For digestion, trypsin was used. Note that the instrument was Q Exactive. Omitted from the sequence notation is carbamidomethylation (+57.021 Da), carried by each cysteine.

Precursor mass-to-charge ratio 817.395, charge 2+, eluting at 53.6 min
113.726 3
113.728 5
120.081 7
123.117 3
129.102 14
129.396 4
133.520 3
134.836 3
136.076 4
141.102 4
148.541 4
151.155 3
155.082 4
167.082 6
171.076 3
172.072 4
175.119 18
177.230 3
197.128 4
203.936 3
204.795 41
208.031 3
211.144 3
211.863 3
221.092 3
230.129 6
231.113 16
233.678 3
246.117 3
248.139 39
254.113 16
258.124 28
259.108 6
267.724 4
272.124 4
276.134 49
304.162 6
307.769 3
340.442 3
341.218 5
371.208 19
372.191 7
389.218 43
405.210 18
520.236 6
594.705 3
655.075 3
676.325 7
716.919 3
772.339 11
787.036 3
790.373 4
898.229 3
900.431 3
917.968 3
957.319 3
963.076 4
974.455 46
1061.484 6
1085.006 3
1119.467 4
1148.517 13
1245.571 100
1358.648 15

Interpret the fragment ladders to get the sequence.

Taking the precursor at m/z 817.395 with its charge of 2+, we get a neutral mass of 1632.775 Da.

The y ions, taken from the C-terminus, build up from water plus a proton (19.018):
y1 175.119: +156.101 = R
y2 304.162: +129.043 = E
y3 405.210: +101.048 = T
y4 520.236: +115.026 = D
y? 676.325: +156.089 = a gap that fits R, or G + V (order open)
y? 790.373: +114.048 = N
y? 974.455: +184.082 = a gap that fits P + S (order open)
y? 1061.484: +87.029 = S
y? 1148.517: +87.033 = S
y? 1245.571: +97.054 = P
y? 1358.648: +113.077 = L/I
Beyond the last y ion, up to the whole peptide (MH+): 275.13 = a gap that fits F + Q, or K + M(+15.99) (order open)

b series, N-terminal end first, starting from the mass of a proton (1.007):
b2 276.134: +275.127 = a gap that fits F + Q, or K + M(+15.99) (order open)
b3 389.218: +113.084 = L/I

Together the steps give [275.127 Da]LPSS[184.082 Da]N[156.089 Da]DTER, with each open stretch written as its mass. I and L are not distinguished.

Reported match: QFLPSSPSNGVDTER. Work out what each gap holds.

QF weighs 275.127, for the gap of 275.127.
PS weighs 184.085, for the gap of 184.082.
GV weighs 156.090, for the gap of 156.089.
The peptide's calculated mass is 1632.774 Da.

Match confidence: 99%
Fragment annotation: 120.081: Imm-F; 172.072: internal NG; 175.119: y1; 211.144: internal LP; 248.139: a2; 254.113: internal PSS-H2O; 258.124: b2-H2O; 259.108: b2-NH3; 272.124: internal PSS; 276.134: b2; 304.162: y2; 371.208: b3-H2O; 372.191: b3-NH3; 389.218: b3; 405.210: y3; 520.236: y4; 676.325: y6; 790.373: y7; 974.455: y9; 1061.484: y10; 1148.517: y11; 1245.571: y12; 1358.648: y13